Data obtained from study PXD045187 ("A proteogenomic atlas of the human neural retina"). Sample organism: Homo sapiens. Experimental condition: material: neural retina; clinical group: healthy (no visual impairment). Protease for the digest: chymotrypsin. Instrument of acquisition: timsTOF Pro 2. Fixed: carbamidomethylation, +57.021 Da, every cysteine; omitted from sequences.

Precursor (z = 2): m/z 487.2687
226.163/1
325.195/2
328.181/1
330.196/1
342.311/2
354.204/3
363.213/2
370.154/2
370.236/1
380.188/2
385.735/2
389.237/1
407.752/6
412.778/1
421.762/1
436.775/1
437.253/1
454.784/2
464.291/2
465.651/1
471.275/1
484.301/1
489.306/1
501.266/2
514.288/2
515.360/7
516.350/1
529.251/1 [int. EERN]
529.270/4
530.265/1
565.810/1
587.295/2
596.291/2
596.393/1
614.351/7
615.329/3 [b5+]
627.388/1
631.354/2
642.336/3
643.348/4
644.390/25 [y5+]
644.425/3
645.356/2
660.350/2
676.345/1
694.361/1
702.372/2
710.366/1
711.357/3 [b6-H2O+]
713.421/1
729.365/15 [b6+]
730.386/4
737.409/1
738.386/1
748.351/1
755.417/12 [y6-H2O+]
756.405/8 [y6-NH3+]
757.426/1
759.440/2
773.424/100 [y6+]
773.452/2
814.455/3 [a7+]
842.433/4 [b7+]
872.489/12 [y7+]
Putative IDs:
- TVEERNLL 0.99
Modified residues: none
Formula: C41H72N12O15
Calculated monoisotopic mass: 972.5240 Da
Share of listed intensity explained: 64%
Cleavages seen: 6 of 7
Residues whose order the peaks leave open: E4-R5